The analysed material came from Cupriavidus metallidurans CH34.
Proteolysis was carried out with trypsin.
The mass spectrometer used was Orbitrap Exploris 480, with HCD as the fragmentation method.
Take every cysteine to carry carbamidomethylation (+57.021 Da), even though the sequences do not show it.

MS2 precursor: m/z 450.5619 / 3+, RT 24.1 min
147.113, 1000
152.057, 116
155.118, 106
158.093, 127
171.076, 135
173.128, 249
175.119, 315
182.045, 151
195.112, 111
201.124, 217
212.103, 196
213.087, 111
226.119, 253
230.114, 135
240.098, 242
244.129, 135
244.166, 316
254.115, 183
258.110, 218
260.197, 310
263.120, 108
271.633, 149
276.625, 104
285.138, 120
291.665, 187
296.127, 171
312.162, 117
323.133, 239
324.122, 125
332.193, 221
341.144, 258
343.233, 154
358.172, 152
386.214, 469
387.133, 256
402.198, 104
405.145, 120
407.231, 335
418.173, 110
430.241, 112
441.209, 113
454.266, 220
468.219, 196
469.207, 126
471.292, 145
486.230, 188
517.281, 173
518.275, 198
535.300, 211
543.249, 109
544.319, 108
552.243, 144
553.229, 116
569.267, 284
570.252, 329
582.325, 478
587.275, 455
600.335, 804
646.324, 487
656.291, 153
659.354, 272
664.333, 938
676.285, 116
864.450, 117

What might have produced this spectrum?
  NDKQTVEQM[Oxidation]LK | 99%

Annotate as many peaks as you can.
147.113 y1+, 171.076 b3-NH3++, 260.197 y2+, 285.138 b5-H2O++, 341.144 b3-NH3+, 343.233 y3-CH4SO+, 358.172 b3+, 387.133 int EQM[Oxidation]-H2O, 405.145 int EQM[Oxidation], 407.231 y3+, 468.219 b4-H2O+, 469.207 b4-NH3+, 471.292 y4-CH4SO+, 486.230 b4+, 517.281 y4-H2O+, 569.267 b5-H2O+, 570.252 b5-NH3+, 587.275 b5+, 600.335 y5-CH4SO+, 646.324 y5-H2O+, 664.333 y5+, 864.450 y7+